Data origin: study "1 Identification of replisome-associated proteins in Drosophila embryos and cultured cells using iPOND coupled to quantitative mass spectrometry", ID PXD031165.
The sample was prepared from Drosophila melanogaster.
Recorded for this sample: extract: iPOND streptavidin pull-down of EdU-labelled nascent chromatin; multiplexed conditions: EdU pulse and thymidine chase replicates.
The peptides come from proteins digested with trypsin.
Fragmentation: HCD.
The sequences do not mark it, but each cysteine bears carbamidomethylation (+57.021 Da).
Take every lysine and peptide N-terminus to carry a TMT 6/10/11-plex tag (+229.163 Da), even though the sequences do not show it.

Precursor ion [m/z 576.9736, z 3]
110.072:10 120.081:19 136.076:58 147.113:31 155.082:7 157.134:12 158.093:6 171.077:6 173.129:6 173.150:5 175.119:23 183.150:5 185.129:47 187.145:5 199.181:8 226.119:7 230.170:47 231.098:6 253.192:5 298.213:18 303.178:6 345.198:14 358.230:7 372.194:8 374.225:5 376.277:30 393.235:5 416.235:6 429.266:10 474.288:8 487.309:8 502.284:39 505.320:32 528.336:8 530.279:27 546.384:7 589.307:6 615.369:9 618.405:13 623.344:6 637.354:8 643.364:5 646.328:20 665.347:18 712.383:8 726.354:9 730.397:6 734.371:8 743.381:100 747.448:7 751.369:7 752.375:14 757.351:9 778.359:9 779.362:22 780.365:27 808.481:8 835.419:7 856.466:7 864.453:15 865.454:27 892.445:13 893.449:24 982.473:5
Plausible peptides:
1) SGQYSTEELEK: high, 99%
PTMs: only the fixed ones; Calculated mass: 1727.8983 Da; Precursor mass error: +0.4 ppm; Source protein: LD05247p (Dmel\CG8839, Q7K2E1); Observed mass: 1727.899 Da
Explained peaks:
y1: 376.277
y2: 505.320
y3: 618.405
y4: 747.448
b2: 374.225
b3: 502.284
b4: 665.347
b5: 752.375
b7: 982.473
y2-H2O: 487.309
b5-H2O: 734.371
b6-H2O: 835.419
a3: 474.288
a4: 637.354
immonium Y: 136.076
whole tag: 230.170